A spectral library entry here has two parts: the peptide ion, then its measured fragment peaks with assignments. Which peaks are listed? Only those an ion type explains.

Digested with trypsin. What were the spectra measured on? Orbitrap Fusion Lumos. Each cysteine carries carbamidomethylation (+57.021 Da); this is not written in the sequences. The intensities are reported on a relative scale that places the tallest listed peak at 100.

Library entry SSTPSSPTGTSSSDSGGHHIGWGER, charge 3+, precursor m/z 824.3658
110.0708, 6 = imm(H) / 147.0764, 4 = a2 / 157.0601, 5 = b2-H2O / 157.0968, 6 = internal-PS-CO
167.0813, 9 = internal-PS-H2O / 171.1122, 6 = internal-IG / 175.0712, 4 = b2 / 175.1188, 7 = y1
185.0916, 7 = internal-PS / 199.1072, 7 = internal-TP / 254.1130, 17 = internal-PSS-H2O / 258.1068, 12 = b3-H2O
268.1275, 9 = internal-STP-H2O / 272.1237, 7 = internal-PSS / 286.1381, 3 = internal-STP / 355.1615, 4 = b4-H2O
357.1743, 3 = internal-PTGT / 361.1820, 8 = y3 / 547.2690, 4 = y4 / 596.7842, 13 = y11++
604.2820, 52 = y5 / 717.3656, 27 = y6 / 741.3333, 5 = y14++ / 854.4243, 37 = y7
953.9225, 8 = b21-H2O++ / 954.4152, 11 = y19-NH3++ / 991.4881, 4 = y8 / 1006.4509, 13 = y20++
1041.4606, 3 = y21-NH3++ / 1049.9602, 5 = y21++ / 1098.4823, 6 = y22++ / 1105.5121, 9 = y10
1192.5563, 23 = y11 / 1307.5657, 7 = y12 / 1568.6852, 18 = y15 / 1669.7439, 9 = y16
1726.7513, 37 = y17 / 1809.7957, 7 = y18-H2O / 1827.7887, 21 = y18 / 1924.8484, 100 = b21
Chance of being right: 0.99